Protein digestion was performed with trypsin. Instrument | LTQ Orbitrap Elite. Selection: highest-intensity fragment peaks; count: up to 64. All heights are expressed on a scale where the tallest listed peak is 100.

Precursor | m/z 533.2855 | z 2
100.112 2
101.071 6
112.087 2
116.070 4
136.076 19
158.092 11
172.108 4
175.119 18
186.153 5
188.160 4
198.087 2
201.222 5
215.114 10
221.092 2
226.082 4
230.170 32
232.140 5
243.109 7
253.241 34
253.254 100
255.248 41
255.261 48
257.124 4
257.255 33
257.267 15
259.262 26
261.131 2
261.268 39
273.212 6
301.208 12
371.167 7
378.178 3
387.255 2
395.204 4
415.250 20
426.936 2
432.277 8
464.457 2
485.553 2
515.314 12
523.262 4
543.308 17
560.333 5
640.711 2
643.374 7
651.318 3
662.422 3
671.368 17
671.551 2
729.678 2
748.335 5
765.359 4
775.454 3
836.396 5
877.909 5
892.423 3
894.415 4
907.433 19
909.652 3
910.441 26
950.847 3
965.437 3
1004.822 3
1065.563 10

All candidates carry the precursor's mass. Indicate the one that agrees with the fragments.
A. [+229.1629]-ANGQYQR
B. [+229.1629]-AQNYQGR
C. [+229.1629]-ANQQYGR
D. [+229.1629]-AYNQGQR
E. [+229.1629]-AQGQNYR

The answer is C, [+229.1629]-ANQQYGR. Matches among the b and y ions: 5 for A, 6 for B, 10 for C, 3 for D and 3 for E.

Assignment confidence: 0.99
Ions assigned: 101.071 = Q immonium; 112.087 = R-NH3 immonium; 136.076 = Y immonium; 158.092 = y1-NH3; 175.119 = y1; 215.114 = y2-NH3; 230.170 = intact tag; 232.140 = y2; 273.212 = a1; 301.208 = b1; 371.167 = int(NQQ); 378.178 = y3-NH3; 387.255 = a2; 395.204 = y3; 415.250 = b2; 515.314 = a3; 523.262 = y4; 543.308 = b3; 643.374 = a4; 651.318 = y5; 671.368 = b4; 748.335 = y6-NH3; 765.359 = y6; 1065.563 = p